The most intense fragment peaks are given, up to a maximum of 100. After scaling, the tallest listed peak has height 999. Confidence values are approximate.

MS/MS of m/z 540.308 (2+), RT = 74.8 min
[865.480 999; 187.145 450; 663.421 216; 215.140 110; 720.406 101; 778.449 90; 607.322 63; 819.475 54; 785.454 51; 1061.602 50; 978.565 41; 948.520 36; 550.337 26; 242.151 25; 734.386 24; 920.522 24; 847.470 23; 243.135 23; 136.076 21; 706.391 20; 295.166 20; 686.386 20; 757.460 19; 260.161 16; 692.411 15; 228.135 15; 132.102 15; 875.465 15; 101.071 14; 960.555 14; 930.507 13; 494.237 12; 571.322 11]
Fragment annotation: y1+ 132.10, y2+ 295.17, y4+ 550.34, y5+ 663.42, y6+ 778.45, y7+ 865.48, y8+ 978.57, b2+ 215.14, b6+ 686.39, b7+ 785.45, b8+ 948.52, y7-H2O+ 847.47, y8-H2O+ 960.56, b8-H2O+ 930.51, a2+ 187.15, a7+ 757.46, a8+ 920.52, imm(Y) 136.08
Putative peptide: TLSDLRVYL
ID confidence: very high
Runners-up: none close
Bond coverage: 8 of 8
Protein match: Sulfiredoxin-1 (SRXN1, Q9BYN0)
Location: 121-129
Neutral mass: 1078.601 Da
Order taken from the database: none

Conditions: The sample was prepared from Homo sapiens. The sample: strain: HCT116; material: colon cancer cells. No protease digestion was performed before the peptides were measured. These spectra were measured on Orbitrap Fusion Lumos.